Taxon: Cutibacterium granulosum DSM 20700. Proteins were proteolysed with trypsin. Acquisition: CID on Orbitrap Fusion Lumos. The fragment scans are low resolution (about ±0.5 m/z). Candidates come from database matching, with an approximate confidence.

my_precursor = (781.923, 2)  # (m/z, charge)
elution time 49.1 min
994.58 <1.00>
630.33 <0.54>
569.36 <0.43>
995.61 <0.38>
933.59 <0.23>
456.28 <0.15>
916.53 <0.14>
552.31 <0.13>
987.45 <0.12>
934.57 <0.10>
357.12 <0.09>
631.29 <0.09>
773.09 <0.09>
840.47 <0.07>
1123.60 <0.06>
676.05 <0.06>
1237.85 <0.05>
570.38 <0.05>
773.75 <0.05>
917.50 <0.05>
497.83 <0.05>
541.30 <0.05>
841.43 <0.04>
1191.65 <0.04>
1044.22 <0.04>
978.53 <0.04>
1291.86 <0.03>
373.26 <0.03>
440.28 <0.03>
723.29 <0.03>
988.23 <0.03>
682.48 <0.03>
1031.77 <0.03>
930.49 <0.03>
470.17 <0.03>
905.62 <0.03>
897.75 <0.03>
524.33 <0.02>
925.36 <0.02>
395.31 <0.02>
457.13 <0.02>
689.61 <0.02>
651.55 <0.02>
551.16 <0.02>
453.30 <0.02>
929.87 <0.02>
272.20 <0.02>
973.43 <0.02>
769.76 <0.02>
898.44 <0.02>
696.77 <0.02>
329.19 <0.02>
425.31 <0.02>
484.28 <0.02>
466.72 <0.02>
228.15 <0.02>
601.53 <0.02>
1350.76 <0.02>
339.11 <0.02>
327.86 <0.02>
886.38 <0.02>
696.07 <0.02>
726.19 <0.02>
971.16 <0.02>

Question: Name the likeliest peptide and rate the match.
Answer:
#1 LVLNEPGPLPC[+57.0215]TPR (confidence 99%)

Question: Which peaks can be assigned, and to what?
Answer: 994.58: y9, 630.33: y5, 569.36: b5, 995.61: y9 iso1, 933.59: b9, 916.53: b9-NH3, 552.31: b5-NH3, 934.57: b9 iso1, 631.29: y5 iso1, 773.09: precursor-H2O++, 840.47: y7, 1123.60: y10, 676.05: y12++, 570.38: b5 iso1, 917.50: b9-NH3 iso1, 497.83: y9++, 541.30: a5, 841.43: y7 iso1, 1291.86: b12, 373.26: y3, 440.28: b4, 723.29: b7, 905.62: a9, 272.20: y2, 1350.76: y12

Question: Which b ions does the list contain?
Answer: b4, b5, b7, b9 and b12.

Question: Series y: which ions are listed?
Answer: y2, y3, y5, y7, y9, y10 and y12.

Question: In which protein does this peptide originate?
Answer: Bifunctional protein FolD (folD, A0A9X5LT33), residues 130 to 143; number of other genes with the same peptide: 1.

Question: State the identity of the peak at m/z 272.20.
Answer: m/z 272.20, ion y2, the last 2 residues (PR), charge 1+.